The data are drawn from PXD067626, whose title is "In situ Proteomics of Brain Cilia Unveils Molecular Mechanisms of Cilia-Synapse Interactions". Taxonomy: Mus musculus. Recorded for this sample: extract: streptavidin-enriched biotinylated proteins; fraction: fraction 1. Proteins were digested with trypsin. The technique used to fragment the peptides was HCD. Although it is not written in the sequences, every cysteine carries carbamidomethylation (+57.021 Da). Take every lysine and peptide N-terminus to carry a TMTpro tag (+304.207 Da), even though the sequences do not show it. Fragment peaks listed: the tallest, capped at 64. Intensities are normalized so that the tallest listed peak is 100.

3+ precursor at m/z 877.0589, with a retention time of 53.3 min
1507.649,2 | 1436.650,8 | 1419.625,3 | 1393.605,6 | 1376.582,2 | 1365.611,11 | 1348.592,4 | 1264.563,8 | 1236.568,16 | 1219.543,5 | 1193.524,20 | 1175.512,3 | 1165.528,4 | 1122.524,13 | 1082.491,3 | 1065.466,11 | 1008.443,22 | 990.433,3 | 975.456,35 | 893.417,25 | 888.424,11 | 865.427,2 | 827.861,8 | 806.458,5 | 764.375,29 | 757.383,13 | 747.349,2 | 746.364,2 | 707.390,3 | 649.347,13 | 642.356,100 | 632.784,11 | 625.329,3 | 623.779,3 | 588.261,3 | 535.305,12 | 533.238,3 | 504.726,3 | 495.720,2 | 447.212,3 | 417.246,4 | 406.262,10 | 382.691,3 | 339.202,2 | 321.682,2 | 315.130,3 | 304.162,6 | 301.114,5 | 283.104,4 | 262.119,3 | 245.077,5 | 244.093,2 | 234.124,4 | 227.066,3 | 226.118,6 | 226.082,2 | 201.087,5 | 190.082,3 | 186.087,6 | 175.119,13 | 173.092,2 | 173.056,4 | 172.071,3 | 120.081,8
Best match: TENDEN[Deamidated]GQAENFSMDPQLER (confidence 0.99)
Modified residues: deamidation on N6; Formula: C101[13C]7H166N28[15N]2O44S; Explained intensity: 89%; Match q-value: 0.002; Protein: Dynamin-3 (Dnm3, Q8BZ98); Residues: 632-651; Species: Mus musculus; Measured neutral mass: 2628.155 Da; Stretches of unproven order: P16-Q17
Peak identities:
F immonium	120.081
internal N[Deamidated]G	173.056
internal AE-CO	173.092
y1	175.119
internal GQ	186.087
internal AE	201.087
internal EN-H2O	226.082
internal PQ	226.118
internal DE-H2O	227.066
internal NF-CO	234.124
internal EN	244.093
internal DE	245.077
internal NF	262.119
internal N[Deamidated]GQ	301.114
y2	304.162
internal AEN	315.130
y5^2+	321.682
internal PQL	339.202
b1	406.262
y3	417.246
b2	535.305
y5-NH3	625.329
y5	642.356
b3	649.347
b4-H2O	746.364
b4-NH3	747.349
y6	757.383
b4	764.375
a5	865.427
y7	888.424
b5	893.417
y8	975.456
b6-H2O	990.433
b6	1008.443
b7	1065.466
y9	1122.524
a8	1165.528
b8-H2O	1175.512
b8	1193.524
y10-NH3	1219.543
y10	1236.568
b9	1264.563
y11-NH3	1348.592
y11	1365.611
b10-NH3	1376.582
b10	1393.605
y12-NH3	1419.625
y12	1436.650
b11	1507.649